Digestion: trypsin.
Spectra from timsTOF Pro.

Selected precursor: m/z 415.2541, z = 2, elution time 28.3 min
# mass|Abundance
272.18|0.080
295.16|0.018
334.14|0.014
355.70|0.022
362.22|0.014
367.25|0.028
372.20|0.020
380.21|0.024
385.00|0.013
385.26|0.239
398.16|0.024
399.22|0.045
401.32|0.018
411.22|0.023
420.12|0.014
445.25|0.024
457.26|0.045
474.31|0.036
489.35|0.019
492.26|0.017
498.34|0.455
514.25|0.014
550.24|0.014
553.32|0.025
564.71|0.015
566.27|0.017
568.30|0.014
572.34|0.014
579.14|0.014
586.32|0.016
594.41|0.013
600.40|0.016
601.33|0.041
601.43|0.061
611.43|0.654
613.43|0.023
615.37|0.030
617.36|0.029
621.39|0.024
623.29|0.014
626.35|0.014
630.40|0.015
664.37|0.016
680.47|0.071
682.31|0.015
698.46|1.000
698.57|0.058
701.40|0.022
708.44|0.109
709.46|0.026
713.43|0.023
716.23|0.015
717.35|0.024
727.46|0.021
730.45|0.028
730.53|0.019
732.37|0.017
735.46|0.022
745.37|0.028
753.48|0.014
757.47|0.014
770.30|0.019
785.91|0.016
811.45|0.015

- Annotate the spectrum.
  y_3+ 385.26; b_4+ 445.25; y_4+ 498.34; y_5-NH3+ 594.41; y_5+ 611.43; y_6+ 698.46

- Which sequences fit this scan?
  MSLLLPR - high, 95%

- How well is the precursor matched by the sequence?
  The expected m/z is 415.2518, making the error +5.4 ppm.